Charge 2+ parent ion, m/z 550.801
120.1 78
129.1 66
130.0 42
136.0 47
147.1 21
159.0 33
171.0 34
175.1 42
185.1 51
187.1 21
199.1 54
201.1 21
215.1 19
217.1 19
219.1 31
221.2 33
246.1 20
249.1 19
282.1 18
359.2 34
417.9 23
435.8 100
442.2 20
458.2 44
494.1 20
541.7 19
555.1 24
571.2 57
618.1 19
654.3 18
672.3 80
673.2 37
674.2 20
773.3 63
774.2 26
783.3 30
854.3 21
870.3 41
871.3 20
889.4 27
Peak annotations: [(175.1, "y1"), (246.1, "y2"), (359.2, "y3"), (435.8, "y8++"), (458.2, "y4"), (541.7, "p-H2O++"), (571.2, "y5"), (654.3, "y6-H2O"), (672.3, "y6"), (673.2, "y6 M+1"), (773.3, "y7"), (774.2, "y7 M+1"), (870.3, "y8"), (871.3, "y8 M+1")]
First choice: DDPTTLVLAR (high)
Matched intensity: 43%
Bond coverage: 8 of 9
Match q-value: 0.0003
Precursor neutral mass: 1099.587 Da

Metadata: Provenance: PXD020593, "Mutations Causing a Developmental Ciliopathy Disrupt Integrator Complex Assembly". Species in the dataset: Drosophila melanogaster and Homo sapiens. Conditions of this sample: strain: S2. Digested with trypsin. MS/MS acquired on Orbitrap Fusion. Fragment m/z values are accurate only to about 0.5.